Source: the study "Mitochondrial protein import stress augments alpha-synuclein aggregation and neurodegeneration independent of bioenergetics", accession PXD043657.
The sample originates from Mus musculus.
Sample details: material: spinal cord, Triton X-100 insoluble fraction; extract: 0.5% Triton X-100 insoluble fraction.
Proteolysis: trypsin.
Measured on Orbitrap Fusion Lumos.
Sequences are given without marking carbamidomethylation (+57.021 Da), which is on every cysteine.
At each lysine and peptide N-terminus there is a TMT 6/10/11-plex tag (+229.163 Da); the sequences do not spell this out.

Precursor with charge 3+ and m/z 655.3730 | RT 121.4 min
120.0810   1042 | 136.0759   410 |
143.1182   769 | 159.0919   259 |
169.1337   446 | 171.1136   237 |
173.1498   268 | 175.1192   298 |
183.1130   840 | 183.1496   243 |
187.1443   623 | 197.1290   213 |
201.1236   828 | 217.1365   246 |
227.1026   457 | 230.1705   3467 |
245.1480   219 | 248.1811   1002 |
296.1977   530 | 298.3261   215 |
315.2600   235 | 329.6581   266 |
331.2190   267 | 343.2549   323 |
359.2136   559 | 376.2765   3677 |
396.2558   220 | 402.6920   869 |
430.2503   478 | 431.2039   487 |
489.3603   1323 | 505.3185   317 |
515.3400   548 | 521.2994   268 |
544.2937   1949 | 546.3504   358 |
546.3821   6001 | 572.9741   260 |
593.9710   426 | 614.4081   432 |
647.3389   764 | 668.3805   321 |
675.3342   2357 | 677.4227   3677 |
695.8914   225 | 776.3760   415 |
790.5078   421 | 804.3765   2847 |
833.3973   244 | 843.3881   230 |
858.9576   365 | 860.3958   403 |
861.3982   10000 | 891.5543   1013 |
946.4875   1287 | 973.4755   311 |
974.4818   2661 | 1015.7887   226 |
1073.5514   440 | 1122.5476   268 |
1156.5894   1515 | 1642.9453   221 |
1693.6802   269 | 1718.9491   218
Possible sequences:
* EANMEGIVTIMGLK | 99%
Modified residues: only the fixed ones; Chemical formula: C80[13C]8H152N18[15N]2O25S2; Share of listed intensity explained: 76%; From protein: Neural cell adhesion molecule 1 (Ncam1, P13595); Location: 555-568; Organism: Mus musculus; Precursor neutral mass: 1963.097 Da; Stretches of unproven order: none
What each peak is:
143.12: internal GI-CO
171.11: internal GI
183.11: internal VT-H2O
201.12: internal VT
230.17: tag ion
331.22: a1
359.21: b1
376.28: y1
430.25: b2
489.36: y2
544.29: b3
546.38: y3
647.34: a4
675.33: b4
677.42: y4
790.51: y5
804.38: b5
843.39: b6-H2O
861.40: b6
891.55: y6
946.49: a7
974.48: b7
1073.55: b8
1156.59: b9-H2O